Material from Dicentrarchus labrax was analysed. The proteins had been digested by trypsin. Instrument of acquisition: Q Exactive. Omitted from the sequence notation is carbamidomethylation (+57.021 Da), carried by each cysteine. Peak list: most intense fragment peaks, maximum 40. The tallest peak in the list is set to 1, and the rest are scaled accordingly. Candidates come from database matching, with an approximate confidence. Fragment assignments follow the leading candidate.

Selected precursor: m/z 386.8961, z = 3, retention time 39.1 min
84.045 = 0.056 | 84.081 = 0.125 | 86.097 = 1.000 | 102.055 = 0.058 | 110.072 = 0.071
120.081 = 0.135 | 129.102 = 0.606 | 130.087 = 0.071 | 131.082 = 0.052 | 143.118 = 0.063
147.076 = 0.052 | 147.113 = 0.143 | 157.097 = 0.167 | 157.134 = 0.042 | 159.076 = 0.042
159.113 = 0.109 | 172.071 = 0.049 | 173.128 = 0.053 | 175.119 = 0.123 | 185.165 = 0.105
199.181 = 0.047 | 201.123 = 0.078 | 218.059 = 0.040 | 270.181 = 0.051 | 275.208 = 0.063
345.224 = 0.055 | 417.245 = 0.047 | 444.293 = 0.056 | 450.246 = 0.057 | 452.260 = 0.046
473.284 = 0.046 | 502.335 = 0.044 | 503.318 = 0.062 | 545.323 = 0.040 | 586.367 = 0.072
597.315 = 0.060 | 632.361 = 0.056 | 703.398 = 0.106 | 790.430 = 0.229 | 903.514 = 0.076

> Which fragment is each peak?
E-18 immonium at 84.05; K-17 immonium at 84.08; L/I immonium at 86.10; E immonium at 102.06; a2 at 129.10; y1-17 at 130.09; internal SA-28 at 131.08; y1 at 147.11; b2 at 157.10; internal SA at 159.08; internal LS-28 at 173.13; internal LS at 201.12; internal GVL at 270.18; y2 at 275.21; y8^2 at 452.26; y4 at 503.32; y5 at 632.36; y6 at 703.40; y7 at 790.43; y8 at 903.51

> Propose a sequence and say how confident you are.
VGVLSAEDLKK
How sure: firm